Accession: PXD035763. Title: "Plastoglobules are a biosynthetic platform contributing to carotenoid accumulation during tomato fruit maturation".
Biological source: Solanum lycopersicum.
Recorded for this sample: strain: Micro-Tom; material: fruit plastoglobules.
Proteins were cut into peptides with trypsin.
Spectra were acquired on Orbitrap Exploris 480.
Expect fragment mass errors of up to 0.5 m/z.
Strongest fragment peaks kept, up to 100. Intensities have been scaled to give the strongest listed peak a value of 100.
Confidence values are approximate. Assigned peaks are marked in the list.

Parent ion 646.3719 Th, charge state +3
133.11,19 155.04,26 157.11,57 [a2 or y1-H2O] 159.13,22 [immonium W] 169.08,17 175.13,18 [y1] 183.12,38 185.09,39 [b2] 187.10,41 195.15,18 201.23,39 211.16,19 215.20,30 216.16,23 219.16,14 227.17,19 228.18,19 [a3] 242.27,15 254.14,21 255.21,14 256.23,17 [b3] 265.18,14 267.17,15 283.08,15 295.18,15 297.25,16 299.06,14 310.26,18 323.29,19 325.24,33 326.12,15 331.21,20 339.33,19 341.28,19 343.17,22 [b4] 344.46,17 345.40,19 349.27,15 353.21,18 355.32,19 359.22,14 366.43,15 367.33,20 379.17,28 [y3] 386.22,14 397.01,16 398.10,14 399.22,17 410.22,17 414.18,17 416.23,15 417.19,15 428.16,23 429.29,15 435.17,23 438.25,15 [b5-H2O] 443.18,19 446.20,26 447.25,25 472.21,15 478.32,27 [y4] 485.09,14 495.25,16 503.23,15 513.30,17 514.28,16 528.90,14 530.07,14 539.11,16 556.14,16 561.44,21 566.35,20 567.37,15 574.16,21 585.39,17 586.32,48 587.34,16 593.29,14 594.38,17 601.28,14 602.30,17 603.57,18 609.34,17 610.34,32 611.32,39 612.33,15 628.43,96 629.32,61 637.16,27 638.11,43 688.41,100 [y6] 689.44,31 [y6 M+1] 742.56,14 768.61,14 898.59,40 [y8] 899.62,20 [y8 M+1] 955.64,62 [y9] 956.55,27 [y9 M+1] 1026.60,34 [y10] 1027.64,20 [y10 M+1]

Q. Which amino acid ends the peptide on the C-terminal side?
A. Arginine, symbol R.

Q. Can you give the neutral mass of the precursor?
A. Mass (neutral) 1936.094 Da, computed as (m/z − 1.00728) × 3.

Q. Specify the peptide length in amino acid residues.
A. 19 amino acid residues.

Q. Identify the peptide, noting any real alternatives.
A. AIASIAPTWAGPLPIVFGR
Posterior probability: 98%

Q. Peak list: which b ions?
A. b2, b3 and b4.

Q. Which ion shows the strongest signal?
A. The ion at m/z 688.41 is y6, corresponding to the last 6 residues (PIVFGR), charge 1+.